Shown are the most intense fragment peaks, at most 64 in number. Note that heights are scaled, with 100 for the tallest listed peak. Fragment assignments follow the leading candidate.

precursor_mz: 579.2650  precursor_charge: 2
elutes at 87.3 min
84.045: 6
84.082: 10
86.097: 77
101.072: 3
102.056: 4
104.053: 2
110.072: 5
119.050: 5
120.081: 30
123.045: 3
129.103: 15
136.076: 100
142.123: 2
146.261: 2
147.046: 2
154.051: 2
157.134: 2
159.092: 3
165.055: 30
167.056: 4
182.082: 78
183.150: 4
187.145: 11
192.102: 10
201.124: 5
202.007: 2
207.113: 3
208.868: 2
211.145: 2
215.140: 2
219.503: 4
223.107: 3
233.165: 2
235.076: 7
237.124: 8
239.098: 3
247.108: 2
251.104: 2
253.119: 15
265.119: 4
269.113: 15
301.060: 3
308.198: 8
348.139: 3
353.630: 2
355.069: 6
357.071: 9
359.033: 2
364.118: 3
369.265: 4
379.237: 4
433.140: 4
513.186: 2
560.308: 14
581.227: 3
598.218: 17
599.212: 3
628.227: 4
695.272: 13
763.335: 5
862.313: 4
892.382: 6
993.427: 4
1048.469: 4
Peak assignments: 84.045 (imm E-H2O), 86.097 (imm L/I), 102.056 (imm E), 104.053 (imm M), 120.081 (imm F), 136.076 (imm Y), 182.082 (y1), 183.150 (internal PL-CO), 211.145 (internal PL), 235.076 (b2), 253.119 (y2), 308.198 (internal PPL), 364.118 (b3), 379.237 (internal PPLA), 433.140 (b4-H2O), 560.308 (y5), 598.218 (b5), 695.272 (b6)
Potential peptides: {"SM[Oxidation]ESFPPLAY": "99%"}
Mods: oxidation on M2; Theoretical neutral mass: 1156.5111 Da; Mass error: +3.8 ppm; Backbone bonds with an ion: 6 of 9; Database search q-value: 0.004; Protein: Protein PRRC1 (PRRC1, Q96M27); Position in protein: 47-56; Taxon: Homo sapiens; Measured neutral mass: 1156.515 Da; Stretches of unproven order: S1-M2, S4-F5, P7-L8

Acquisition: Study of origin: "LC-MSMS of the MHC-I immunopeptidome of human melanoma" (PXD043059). Material from Homo sapiens was analysed. Protease: none. Note that the instrument was orbitrap.